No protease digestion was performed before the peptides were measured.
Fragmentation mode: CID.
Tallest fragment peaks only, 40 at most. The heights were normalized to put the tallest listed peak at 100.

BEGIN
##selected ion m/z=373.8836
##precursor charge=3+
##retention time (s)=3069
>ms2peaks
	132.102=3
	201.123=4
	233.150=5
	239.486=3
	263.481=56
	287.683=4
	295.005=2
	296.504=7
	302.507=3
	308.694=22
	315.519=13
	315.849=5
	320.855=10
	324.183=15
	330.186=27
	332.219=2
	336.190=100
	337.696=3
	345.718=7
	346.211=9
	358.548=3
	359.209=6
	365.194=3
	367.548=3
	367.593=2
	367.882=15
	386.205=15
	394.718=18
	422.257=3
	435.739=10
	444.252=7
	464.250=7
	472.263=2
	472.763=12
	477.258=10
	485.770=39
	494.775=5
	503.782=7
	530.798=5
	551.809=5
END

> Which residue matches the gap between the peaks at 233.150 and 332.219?
The interval measures 99.069 and matches valine (V), residue mass 99.068.

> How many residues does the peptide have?
It has 9 residues.

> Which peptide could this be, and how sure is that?
  RRFRGDVTL [secure]

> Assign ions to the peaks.
132.10 y(1)
233.15 y(2)
308.69 b(4)++
332.22 y(3)
367.88 p-H2O+++
386.21 b(6)-NH3++
394.72 b(6)++
435.74 b(7)-NH3++
444.25 b(7)++
485.77 b(8)-H2O++
494.78 b(8)++

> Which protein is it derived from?
E3 ubiquitin-protein ligase TRIM11 (TRIM11, Q96F44), residues 283 to 291.

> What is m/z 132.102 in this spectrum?
The peak at m/z 132.102 comes from y(1), that is, the last residue (L), charge 1+.

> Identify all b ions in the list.
b4, b6, b7 and b8.

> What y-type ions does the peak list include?
y1, y2 and y3.